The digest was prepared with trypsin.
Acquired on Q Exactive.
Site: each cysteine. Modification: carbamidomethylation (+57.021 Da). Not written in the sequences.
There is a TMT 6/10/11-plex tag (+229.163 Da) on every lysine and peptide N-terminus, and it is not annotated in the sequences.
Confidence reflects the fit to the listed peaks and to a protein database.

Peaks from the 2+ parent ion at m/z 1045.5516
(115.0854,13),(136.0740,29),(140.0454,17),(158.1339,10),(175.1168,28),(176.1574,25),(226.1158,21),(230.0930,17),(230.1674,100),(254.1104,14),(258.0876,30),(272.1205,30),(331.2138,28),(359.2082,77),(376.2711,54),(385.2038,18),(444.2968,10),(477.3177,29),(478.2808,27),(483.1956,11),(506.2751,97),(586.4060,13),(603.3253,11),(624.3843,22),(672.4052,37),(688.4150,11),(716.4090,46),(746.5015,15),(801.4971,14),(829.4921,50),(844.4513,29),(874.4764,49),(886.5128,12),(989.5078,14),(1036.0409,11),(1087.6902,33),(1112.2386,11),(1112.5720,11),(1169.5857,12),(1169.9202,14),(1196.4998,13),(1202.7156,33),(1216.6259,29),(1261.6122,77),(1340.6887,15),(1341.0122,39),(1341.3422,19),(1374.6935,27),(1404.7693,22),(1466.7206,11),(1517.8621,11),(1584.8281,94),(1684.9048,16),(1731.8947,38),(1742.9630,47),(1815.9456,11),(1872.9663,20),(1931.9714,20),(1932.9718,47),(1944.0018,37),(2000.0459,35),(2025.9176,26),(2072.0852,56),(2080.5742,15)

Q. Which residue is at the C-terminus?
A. The residue is lysine (K).

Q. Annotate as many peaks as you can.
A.
immonium Y	136.0740
tag ion	230.1674
a1	331.2138
b1	359.2082
y1	376.2711
y2	477.3177
a2	478.2808
b2	506.2751
b3	603.3253
y3	624.3843
a4	688.4150
b4	716.4090
a5	801.4971
b5	829.4921
y5	874.4764
b6	886.5128
y6	989.5078
b9	1216.6259
y9	1261.6122
y10	1374.6935
b11	1466.7206
y12	1584.8281
y13	1731.8947

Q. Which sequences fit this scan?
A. EFPLIGSQDSYFTK
Estimated confidence: 0.90

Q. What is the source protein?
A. Aminotransferase class I/classII large domain-containing protein (NEMVEDRAFT_v1g173158, A7SQB8), residues 302 to 315.

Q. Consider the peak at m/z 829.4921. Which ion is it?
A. The peak at m/z 829.4921 is the ion b5, which here means the first 5 residues (EFPLI), charge 1+.

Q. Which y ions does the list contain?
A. y1, y2, y3, y5, y6, y9, y10, y12 and y13.

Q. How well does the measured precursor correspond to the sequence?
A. Referenced to the computed m/z of 1045.5642, the error is -12.0 ppm.